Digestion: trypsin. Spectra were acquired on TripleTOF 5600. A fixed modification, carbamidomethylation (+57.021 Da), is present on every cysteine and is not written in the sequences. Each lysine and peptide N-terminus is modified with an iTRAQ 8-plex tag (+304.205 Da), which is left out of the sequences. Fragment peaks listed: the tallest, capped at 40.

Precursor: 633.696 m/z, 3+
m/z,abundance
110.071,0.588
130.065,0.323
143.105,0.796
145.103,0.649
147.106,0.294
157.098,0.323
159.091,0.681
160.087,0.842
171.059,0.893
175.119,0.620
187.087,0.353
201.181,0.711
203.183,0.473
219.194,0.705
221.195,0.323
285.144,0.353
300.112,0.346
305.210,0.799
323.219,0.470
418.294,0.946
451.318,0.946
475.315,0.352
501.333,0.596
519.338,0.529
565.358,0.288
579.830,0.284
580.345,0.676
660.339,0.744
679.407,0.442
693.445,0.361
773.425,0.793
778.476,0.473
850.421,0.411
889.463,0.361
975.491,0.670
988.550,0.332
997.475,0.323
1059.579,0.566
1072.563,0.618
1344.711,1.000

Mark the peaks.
{"451.32": "y1", "693.45": "y3", "418.29": "b1", "519.34": "b2", "1059.58": "b6", "501.33": "b2-H2O", "159.09": "imm(W)", "305.21": "tag ion"}

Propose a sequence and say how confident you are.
{"LTPWEQFLEK": "98%"}